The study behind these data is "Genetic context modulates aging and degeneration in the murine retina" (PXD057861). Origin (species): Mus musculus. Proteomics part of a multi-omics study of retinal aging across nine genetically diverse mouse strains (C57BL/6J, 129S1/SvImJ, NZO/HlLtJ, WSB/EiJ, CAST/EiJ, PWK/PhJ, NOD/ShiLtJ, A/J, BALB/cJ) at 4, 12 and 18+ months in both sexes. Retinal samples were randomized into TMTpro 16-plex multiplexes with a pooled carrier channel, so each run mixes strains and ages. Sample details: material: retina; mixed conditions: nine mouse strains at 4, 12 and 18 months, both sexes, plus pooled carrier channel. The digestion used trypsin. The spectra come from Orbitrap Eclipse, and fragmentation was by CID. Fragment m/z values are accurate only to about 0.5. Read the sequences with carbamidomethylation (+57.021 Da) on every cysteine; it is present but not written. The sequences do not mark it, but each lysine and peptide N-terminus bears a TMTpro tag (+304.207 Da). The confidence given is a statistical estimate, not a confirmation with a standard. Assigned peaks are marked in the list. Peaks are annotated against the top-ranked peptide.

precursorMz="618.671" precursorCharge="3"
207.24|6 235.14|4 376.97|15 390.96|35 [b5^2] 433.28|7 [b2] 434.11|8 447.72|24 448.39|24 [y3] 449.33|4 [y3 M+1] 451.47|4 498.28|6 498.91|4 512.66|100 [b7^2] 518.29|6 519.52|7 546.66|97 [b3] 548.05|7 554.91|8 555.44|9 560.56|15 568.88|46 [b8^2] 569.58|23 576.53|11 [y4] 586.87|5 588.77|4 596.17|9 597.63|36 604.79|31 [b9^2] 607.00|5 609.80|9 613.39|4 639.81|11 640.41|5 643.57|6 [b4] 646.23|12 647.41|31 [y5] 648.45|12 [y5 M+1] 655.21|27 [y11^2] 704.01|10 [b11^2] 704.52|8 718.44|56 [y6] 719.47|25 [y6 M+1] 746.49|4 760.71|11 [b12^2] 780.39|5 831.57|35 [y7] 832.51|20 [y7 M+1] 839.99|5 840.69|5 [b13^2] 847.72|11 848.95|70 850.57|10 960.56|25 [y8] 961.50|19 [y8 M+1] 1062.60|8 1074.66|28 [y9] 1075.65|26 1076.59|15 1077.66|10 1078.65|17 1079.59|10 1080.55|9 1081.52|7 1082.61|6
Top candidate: AGLPHNEIAAQICR
Reliability: near certain, 99%
Modifications: only the fixed ones | Molecular formula: C73[13C]7H133N23[15N]2O23S | Backbone bonds with an ion: 12 of 13 | Measured neutral mass: 1852.991 Da | Peptide ends: one end was not made by the enzyme | Residues the ladder does not order: A1-G2